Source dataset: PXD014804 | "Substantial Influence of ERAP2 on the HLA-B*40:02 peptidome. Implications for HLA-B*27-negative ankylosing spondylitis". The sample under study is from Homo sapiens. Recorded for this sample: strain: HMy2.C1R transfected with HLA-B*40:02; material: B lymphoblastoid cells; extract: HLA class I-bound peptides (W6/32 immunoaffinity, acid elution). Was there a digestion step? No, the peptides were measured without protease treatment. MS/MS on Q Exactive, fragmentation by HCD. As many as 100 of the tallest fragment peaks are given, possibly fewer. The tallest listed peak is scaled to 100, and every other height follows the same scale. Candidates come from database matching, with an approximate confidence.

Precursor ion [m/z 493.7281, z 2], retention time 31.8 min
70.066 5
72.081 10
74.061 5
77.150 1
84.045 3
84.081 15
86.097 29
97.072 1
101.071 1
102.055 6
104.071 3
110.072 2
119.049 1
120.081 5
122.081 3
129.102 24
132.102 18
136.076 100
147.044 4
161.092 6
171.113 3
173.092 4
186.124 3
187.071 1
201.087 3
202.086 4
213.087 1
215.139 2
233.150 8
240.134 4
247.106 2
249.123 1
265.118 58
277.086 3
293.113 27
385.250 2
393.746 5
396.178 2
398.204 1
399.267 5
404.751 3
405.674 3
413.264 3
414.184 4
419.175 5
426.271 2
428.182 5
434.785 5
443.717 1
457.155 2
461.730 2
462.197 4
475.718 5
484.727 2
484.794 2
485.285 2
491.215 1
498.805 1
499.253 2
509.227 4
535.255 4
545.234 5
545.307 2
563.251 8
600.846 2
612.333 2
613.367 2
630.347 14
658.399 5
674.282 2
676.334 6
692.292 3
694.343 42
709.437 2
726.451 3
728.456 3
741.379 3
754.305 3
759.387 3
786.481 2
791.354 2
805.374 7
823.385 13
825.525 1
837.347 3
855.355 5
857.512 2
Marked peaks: 132.10 -> y1; 233.15 -> y2; 509.23 -> y4; 694.34 -> y6; 823.39 -> y7; 293.11 -> b2; 754.31 -> b6; 855.36 -> b7; 428.18 -> b7++; 215.14 -> y2-H2O; 491.22 -> y4-H2O; 630.35 -> y6-CH4SO; 676.33 -> y6-H2O; 759.39 -> y7-CH4SO; 805.37 -> y7-H2O; 791.35 -> b7-CH4SO; 837.35 -> b7-H2O; 419.18 -> b7-H2O++; 265.12 -> a2; 461.73 -> prec-CH4SO++; 484.73 -> prec-H2O++; 186.12 -> int(GK); 187.07 -> int(EG); 277.09 -> int(M[Oxidation]E); 74.06 -> Imm-T; 84.05 -> Imm-E-H2O; 84.08 -> Imm-K-NH3; 86.10 -> Imm-L/I; 102.06 -> Imm-E; 136.08 -> Imm-Y
Possible peptides:
  YEGKM[Oxidation]ETL [confident]
PTMs: oxidation on M5; Calculated monoisotopic mass: 985.4426 Da; Precursor mass error: -1.0 ppm; Intensity explained: 67%; Backbone bonds with an ion: 5 of 7; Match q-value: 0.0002; Protein: E3 ubiquitin-protein ligase CBL (CBL, P22681); Residues: 102-109; Taxon: Homo sapiens